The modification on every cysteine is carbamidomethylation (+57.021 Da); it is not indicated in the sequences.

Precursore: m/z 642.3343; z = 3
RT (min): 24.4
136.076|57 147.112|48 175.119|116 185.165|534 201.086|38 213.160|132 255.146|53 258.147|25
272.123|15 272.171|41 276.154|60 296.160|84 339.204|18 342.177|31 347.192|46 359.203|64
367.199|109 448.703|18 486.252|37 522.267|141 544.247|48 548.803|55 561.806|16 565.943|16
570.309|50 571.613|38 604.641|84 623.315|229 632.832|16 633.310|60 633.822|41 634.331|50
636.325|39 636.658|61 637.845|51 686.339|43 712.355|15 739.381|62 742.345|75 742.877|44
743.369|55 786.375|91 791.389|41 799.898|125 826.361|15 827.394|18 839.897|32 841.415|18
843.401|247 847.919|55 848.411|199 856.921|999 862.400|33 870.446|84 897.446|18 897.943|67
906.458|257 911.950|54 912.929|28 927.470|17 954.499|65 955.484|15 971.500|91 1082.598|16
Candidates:
#1 LVNNIREDKGYTYSPR (0.99)
Elemental formula: C84H133N25O27; Calculated mass: 1923.9803 Da; Mass error: +0.4 ppm; Intensity explained: 76%; Backbone bonds with an ion: 13 of 15; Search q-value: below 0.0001; Protein match: Uncharacterized protein (FRAAL6041, Q0RD09); Position in protein: 283-298; Measured neutral mass: 1923.981 Da; Order not fixed by the main ion series: R6-D8
Ion assignments:
- imm. Y, 136.076
- y1, 175.119
- a2, 185.165
- b2, 213.160
- y2-17, 255.146
- y2, 272.171
- y3-17, 342.177
- y3, 359.203
- y8^2+, 486.252
- y4, 522.267
- b10-17^2+, 561.806
- b10^2+, 570.309
- y14^3+, 571.613
- y15^3+, 604.641
- y5, 623.315
- parent-18^3+, 636.325
- parent-17^3+, 636.658
- y11^2+, 686.339
- y12^2+, 742.877
- y6, 786.375
- y13-17^2+, 791.389
- y13^2+, 799.898
- y7-17, 826.361
- y7, 843.401
- y14-18^2+, 847.919
- y14-17^2+, 848.411
- y14^2+, 856.921
- y15-18^2+, 897.446
- y15-17^2+, 897.943
- y15^2+, 906.458
- b8, 954.499
- y8, 971.500
- b9, 1082.598

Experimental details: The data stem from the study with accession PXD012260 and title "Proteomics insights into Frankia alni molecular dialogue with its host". Taxon: Frankia alni ACN14a. Proteins briefly run into SDS-PAGE, excised as a single band, trypsin-digested; peptides analysed by nanoLC-MS/MS on a Q Exactive HF. Sample details: strain: ACN14a. Peptides were generated by digestion with trypsin.